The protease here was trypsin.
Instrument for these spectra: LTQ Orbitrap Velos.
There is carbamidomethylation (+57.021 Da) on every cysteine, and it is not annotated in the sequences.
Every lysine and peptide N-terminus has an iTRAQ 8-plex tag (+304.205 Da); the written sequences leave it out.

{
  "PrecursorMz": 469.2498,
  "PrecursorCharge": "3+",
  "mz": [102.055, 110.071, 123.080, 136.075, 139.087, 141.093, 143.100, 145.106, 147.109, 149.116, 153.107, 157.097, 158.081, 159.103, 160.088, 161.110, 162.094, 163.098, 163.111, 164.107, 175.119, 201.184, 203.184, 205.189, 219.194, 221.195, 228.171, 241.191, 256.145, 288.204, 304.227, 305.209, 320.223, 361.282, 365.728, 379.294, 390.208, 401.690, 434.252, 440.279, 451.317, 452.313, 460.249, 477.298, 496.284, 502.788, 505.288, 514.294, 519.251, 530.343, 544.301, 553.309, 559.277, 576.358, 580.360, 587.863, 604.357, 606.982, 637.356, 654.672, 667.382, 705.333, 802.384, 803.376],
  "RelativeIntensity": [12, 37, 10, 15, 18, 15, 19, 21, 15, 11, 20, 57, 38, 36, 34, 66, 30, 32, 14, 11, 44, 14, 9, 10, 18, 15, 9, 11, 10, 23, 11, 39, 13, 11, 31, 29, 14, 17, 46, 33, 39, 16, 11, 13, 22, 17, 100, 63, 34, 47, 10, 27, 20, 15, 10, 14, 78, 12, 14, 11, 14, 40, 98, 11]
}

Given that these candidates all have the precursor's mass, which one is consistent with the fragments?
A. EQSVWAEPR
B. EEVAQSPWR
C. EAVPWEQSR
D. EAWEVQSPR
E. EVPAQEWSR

EAVPWEQSR, labeled C.

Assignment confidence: 99%
Peak annotations: 102.055 [immonium E], 175.119 [y1+], 305.209 [tag ion], 390.208 [y3+], 401.690 [y6++], 434.252 [b1+], 477.298 [a2+], 505.288 [b2+], 519.251 [y4+], 576.358 [a3+], 604.357 [b3+], 705.333 [y5+], 802.384 [y6+]